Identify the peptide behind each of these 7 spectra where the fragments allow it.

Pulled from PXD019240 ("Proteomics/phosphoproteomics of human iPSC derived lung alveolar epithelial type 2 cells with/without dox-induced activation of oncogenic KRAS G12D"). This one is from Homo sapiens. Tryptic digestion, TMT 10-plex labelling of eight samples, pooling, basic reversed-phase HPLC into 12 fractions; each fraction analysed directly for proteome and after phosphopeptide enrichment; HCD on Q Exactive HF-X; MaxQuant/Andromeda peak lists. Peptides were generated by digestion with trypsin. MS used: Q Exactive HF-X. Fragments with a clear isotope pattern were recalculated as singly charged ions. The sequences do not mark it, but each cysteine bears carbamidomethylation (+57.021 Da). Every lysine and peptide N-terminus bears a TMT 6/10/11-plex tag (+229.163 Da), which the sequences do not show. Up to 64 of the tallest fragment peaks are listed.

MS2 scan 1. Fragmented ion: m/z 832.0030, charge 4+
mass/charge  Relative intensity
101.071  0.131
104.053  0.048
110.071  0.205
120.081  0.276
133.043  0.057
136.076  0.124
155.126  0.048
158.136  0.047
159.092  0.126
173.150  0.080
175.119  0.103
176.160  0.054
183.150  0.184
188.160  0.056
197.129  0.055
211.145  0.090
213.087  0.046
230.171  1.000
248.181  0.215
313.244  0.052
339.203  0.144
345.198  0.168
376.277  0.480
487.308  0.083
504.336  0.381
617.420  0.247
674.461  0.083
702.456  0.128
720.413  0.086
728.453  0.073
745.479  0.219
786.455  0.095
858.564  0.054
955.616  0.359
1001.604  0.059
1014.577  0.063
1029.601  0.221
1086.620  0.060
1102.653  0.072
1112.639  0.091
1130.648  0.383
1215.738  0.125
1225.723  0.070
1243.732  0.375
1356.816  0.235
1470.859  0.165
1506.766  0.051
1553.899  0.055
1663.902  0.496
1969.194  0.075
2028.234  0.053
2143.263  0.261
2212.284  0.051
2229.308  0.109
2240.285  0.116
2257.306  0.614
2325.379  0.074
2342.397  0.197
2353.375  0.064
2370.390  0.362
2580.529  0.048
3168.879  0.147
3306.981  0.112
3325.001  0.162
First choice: DKPTETLLNTVKDNLPIQIQK [firm]
Molecular formula: C138[13C]16H262N32[15N]4O43; Theoretical neutral mass: 3323.9840 Da; Precursor error: -0.3 ppm; Observed mass: 3323.983 Da; Residues the ladder does not order: P3-E5, V11-K12
Annotation:
y(1)	376.277
y(2)	504.336
y(3)	617.420
y(4)	745.479
y(5)	858.564
y(6)	955.616
y(13)	1969.194
b(1)	345.198
b(2)	702.456
b(5)	1029.601
b(6)	1130.648
b(7)	1243.732
b(8)	1356.816
b(9)	1470.859
b(10)++	786.455
b(12)	2028.234
b(13)	2143.263
b(14)	2257.306
b(15)	2370.390
b(17)	2580.529
y(2)-NH3	487.308
y(4)-NH3	728.453
b(6)-H2O	1112.639
b(7)-H2O	1225.723
b(10)-H2O	1553.899
b(14)-NH3	2240.285
b(15)-NH3	2353.375
a(2)	674.461
a(5)	1001.604
a(6)	1102.653
a(7)	1215.738
a(14)	2229.308
a(15)	2342.397
prec	3325.001
internal-LP-CO	183.150
internal-LP	211.145
internal-PIQ	339.203
imm(Q)	101.071
whole tag	230.171

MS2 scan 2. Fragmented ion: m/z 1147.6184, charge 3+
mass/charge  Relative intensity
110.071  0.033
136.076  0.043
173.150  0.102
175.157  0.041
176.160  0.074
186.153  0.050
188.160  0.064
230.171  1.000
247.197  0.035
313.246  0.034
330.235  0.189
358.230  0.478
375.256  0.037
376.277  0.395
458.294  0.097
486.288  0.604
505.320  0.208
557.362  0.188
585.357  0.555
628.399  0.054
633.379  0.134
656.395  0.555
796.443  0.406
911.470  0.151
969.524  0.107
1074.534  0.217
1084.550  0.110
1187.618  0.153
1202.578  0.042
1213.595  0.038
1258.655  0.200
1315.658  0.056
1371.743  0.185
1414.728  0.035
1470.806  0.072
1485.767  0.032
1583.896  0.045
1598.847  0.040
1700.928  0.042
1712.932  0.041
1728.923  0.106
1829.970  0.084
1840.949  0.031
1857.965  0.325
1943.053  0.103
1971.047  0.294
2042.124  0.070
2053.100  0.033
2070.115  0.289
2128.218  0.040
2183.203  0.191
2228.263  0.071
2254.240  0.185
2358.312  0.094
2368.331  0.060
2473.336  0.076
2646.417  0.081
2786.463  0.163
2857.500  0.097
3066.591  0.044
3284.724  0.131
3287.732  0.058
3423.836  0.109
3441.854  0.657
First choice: QQVAPTDDETGKELVLALYDYQEK [firm]
Molecular formula: C145[13C]12H249N32[15N]3O50; Theoretical neutral mass: 3439.8331 Da; Precursor error: +0.1 ppm; Observed mass: 3439.833 Da; Residues the ladder does not order: P5-D7, T10-K12
Annotation:
y(1)	376.277
y(2)	505.320
y(3)	633.379
y(4)	796.443
y(5)	911.470
y(6)	1074.534
y(7)	1187.618
y(8)	1258.655
y(9)	1371.743
y(10)	1470.806
y(11)	1583.896
y(12)	1712.932
y(15)	2228.263
b(1)	358.230
b(2)	486.288
b(3)	585.357
b(4)	656.395
b(7)	969.524
b(8)	1084.550
b(9)	1213.595
b(12)	1728.923
b(13)	1857.965
b(14)	1971.047
b(15)	2070.115
b(16)	2183.203
b(17)	2254.240
y(23)-NH3	3066.591
b(13)-NH3	1840.949
b(15)-NH3	2053.100
a(1)	330.235
a(2)	458.294
a(3)	557.362
a(4)	628.399
a(12)	1700.928
a(13)	1829.970
a(14)	1943.053
a(15)	2042.124
imm(Y)	136.076
whole tag	230.171

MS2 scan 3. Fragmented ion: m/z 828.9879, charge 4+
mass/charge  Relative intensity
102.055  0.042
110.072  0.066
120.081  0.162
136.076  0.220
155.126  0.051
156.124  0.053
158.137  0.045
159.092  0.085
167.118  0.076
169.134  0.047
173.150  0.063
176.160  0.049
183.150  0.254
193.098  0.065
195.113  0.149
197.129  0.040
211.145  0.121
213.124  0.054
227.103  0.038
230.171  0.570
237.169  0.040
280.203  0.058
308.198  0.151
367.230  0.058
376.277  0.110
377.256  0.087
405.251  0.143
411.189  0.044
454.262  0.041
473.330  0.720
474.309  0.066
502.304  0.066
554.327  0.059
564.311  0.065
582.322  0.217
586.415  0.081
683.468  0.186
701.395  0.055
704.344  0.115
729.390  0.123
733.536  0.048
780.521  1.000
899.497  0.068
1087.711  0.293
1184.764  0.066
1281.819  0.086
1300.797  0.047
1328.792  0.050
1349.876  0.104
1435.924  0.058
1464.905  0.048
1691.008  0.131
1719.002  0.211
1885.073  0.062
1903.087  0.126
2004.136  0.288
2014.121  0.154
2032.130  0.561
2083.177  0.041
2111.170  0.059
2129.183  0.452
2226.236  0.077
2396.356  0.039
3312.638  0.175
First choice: SGNTDKPRPPPLPSEPPPPLPPLPK [good]
Molecular formula: C145[13C]12H253N34[15N]3O40; Theoretical neutral mass: 3311.9214 Da; Precursor error: +0.3 ppm; Observed mass: 3311.922 Da; Residues the ladder does not order: S1-D5, K6-L12, P13-S14, P18-L20
Annotation:
y(1)	376.277
y(2)	473.330
y(2)++	237.169
y(3)	586.415
y(4)	683.468
y(5)	780.521
y(8)	1087.711
y(9)	1184.764
y(10)	1281.819
b(5)	704.344
b(12)	1719.002
b(14)	1903.087
b(15)	2032.130
b(16)	2129.183
b(17)	2226.236
y(14)-NH3	1691.008
b(14)-H2O	1885.073
b(15)-H2O	2014.121
b(16)-H2O	2111.170
a(15)	2004.136
internal-PP-CO	167.118
internal-PL-CO	183.150
internal-PP	195.113
internal-PL	211.145
internal-EP	227.103
internal-PPL	308.198
internal-PPPL	405.251
internal-PSEP	411.189
internal-PPPLP	502.304
imm(E)	102.055
whole tag	230.171

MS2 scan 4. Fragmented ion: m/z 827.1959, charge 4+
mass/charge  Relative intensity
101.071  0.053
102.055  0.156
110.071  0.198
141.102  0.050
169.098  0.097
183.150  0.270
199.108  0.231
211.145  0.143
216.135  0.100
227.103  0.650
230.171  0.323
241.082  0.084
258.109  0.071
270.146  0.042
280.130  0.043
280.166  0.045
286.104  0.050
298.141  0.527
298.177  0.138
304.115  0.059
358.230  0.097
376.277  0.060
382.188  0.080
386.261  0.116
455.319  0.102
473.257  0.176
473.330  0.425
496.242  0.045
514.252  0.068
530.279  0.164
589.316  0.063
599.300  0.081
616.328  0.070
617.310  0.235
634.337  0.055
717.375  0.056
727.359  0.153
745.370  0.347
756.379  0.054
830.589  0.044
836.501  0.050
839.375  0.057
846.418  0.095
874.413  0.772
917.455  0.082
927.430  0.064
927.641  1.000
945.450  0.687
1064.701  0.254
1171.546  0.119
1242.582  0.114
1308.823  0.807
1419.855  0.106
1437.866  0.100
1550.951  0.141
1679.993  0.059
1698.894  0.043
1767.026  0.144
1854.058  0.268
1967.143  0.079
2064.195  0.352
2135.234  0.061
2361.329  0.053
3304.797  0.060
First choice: QDGSQEAPEAPLSSELEPFHPKPK [firm]
Molecular formula: C139[13C]12H236N33[15N]3O46; Theoretical neutral mass: 3304.7548 Da; Precursor error: -0.1 ppm; Observed mass: 3304.754 Da; Residues the ladder does not order: P8-E9, P18-F19
Annotation:
y(1)	376.277
y(2)	473.330
y(3)	830.589
y(4)	927.641
y(5)	1064.701
y(7)	1308.823
y(8)	1437.866
y(9)	1550.951
y(10)	1679.993
y(11)	1767.026
y(12)	1854.058
y(13)	1967.143
y(14)	2064.195
y(15)	2135.234
y(17)	2361.329
b(1)	358.230
b(2)	473.257
b(3)	530.279
b(4)	617.310
b(5)	745.370
b(6)	874.413
b(7)	945.450
b(9)	1171.546
b(10)	1242.582
y(2)-H2O	455.319
y(8)-H2O	1419.855
b(4)-H2O	599.300
b(5)-H2O	727.359
a(4)	589.316
a(5)	717.375
a(6)	846.418
a(7)	917.455
internal-AP-CO	141.102
internal-AP	169.098
internal-PL-CO	183.150
internal-PE-CO	199.108
internal-PL	211.145
internal-PE	227.103
internal-QE	258.109
internal-EAP-H2O	280.130
internal-PLS-H2O	280.166
internal-SSE-H2O	286.104
internal-EAP	298.141
internal-PLS	298.177
internal-SSE	304.115
internal-PFH	382.188
internal-PLSSE	514.252
internal-PFHPK	836.501
imm(Q)	101.071
imm(E)	102.055
imm(H)	110.071
whole tag	230.171

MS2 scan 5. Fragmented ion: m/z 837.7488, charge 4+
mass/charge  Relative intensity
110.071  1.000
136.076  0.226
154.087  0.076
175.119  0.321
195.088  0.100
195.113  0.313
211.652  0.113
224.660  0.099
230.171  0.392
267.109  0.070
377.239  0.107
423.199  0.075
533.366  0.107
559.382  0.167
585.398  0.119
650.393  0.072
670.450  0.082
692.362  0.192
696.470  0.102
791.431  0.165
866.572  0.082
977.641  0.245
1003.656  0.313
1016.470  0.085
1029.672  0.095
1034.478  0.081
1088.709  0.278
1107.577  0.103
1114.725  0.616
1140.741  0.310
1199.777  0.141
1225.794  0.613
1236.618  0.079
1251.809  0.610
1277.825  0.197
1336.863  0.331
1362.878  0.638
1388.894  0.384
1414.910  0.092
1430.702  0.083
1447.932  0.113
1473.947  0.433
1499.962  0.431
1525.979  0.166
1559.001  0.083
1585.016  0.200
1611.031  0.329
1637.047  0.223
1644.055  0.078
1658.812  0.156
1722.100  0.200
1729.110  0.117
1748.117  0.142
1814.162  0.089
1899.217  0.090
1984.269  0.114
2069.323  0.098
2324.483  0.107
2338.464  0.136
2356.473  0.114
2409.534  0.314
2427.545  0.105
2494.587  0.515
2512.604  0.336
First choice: GIVFEDVKVPKENVLIGDGAGFK [tentative] or LSTLTLERCNLSTVPGLALARLPALVALR [speculative]
More than one peptide fits the precursor and some of the fragments.
Observed mass: 3346.966 Da
Annotation (best match):
whole tag	230.171

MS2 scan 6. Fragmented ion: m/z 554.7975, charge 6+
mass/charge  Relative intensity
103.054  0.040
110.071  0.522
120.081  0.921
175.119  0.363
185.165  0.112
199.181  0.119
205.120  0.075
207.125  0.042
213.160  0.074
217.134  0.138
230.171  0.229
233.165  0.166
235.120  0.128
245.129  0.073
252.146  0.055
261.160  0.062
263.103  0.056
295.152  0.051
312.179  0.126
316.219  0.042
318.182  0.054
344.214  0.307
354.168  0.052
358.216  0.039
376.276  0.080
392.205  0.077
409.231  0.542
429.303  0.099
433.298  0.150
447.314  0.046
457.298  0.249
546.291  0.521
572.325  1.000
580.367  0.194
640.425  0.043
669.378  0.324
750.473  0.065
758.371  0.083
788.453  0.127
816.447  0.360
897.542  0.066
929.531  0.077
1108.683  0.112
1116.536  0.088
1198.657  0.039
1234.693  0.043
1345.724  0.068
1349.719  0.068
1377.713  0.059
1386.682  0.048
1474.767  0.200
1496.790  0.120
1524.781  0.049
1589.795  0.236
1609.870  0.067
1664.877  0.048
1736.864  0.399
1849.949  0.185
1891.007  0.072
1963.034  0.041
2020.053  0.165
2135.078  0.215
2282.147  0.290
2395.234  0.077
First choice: NLDPFLLFDEFKGGRPGGFPDHPHR [firm]
Molecular formula: C149[13C]8H229N39[15N]2O39; Theoretical neutral mass: 3322.7405 Da; Precursor error: +0.2 ppm; Observed mass: 3322.741 Da; Residues the ladder does not order: F11-K12, G13-R15, P16-F19, P20-D21
Annotation:
y(1)	175.119
y(2)	312.179
y(3)	409.231
y(3)++	205.120
y(4)	546.291
y(6)	758.371
y(10)	1116.536
y(13)	1386.682
y(15)	1891.007
y(16)	2020.053
y(17)	2135.078
y(18)	2282.147
y(19)	2395.234
b(1)	344.214
b(2)	457.298
b(3)	572.325
b(4)	669.378
b(5)	816.447
b(6)	929.531
y(2)-NH3	295.152
y(3)-NH3	392.205
a(1)	316.219
a(2)	429.303
a(5)	788.453
internal-HP-CO	207.125
internal-PF-CO	217.134
internal-FL-CO	233.165
internal-HP	235.120
internal-PF	245.129
internal-FL	261.160
internal-FD	263.103
internal-PFL	358.216
imm(H)	110.071
imm(F)	120.081
whole tag	230.171

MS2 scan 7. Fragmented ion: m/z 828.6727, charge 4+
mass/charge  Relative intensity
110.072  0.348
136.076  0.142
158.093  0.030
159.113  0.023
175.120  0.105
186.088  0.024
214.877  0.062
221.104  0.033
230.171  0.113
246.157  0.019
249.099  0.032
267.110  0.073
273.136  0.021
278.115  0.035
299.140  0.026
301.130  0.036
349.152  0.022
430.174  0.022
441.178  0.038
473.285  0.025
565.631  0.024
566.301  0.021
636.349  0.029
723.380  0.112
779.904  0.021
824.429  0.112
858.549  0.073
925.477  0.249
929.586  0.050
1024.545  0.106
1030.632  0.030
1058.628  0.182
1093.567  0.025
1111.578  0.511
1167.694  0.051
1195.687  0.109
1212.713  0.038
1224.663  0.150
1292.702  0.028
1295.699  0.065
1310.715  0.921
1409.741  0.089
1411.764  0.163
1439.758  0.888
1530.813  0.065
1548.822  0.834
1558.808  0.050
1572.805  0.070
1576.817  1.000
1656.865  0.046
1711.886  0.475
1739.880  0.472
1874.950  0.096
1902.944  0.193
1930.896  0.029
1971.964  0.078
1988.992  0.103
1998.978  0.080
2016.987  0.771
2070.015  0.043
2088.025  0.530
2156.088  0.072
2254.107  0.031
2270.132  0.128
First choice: AKAEAEHDEHYYNAISVTTSYNLAR [firm]
Molecular formula: C140[13C]8H225N37[15N]2O47; Theoretical neutral mass: 3310.6624 Da; Precursor error: -0.2 ppm; Observed mass: 3310.662 Da; Residues the ladder does not order: A1-E4, N22-L23
Annotation:
y(1)	175.120
y(2)	246.157
y(4)	473.285
y(5)	636.349
y(6)	723.380
y(7)	824.429
y(8)	925.477
y(9)	1024.545
y(10)	1111.578
y(11)	1224.663
y(12)	1295.699
y(13)	1409.741
y(14)	1572.805
b(4)	858.549
b(5)	929.586
b(6)	1058.628
b(7)	1195.687
b(8)	1310.715
b(9)	1439.758
b(10)	1576.817
b(11)	1739.880
b(12)	1902.944
b(13)	2016.987
b(14)	2088.025
y(1)-NH3	158.093
y(10)-H2O	1093.567
b(8)-H2O	1292.702
b(10)-H2O	1558.808
b(10)-H2O++	779.904
b(13)-H2O	1998.978
b(14)-H2O	2070.015
b(16)-H2O	2270.132
a(6)	1030.632
a(7)	1167.694
a(9)	1411.764
a(10)	1548.822
a(11)	1711.886
a(12)	1874.950
a(13)	1988.992
internal-NA	186.088
internal-EH-H2O	249.099
internal-EH	267.110
internal-HY-CO	273.136
internal-YN	278.115
internal-HY	301.130
internal-YNA	349.152
internal-EHY	430.174
internal-YYN	441.178
imm(H)	110.072
imm(Y)	136.076
whole tag	230.171